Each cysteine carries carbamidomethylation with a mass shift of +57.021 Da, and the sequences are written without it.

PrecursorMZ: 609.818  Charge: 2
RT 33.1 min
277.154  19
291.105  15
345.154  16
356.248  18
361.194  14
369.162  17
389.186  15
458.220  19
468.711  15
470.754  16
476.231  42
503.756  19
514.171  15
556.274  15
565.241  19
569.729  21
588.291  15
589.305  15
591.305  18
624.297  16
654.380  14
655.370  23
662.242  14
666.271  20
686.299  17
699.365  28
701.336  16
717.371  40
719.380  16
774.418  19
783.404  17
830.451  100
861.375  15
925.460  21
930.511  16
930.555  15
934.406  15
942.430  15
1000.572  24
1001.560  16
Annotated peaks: 389.186 is b4, 458.220 is y4-H2O, 476.231 is y4, 589.305 is y5, 699.365 is y6-H2O, 717.371 is y6, 830.451 is y7, 925.460 is b9-H2O, 1000.572 is y9
Possible identities:
1) SMAVLQIEAEK [90%]
Modified residues: none
Molecular formula: C52H91N13O18S
Monoisotopic mass: 1217.6326 Da
Explained intensity: 37%
Cleavages seen: 5 of 10
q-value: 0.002

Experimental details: Conditions of this sample: organism: Macaca fascicularis; material: sperm. Proteins were cut into peptides with trypsin. The data come from timsTOF Pro.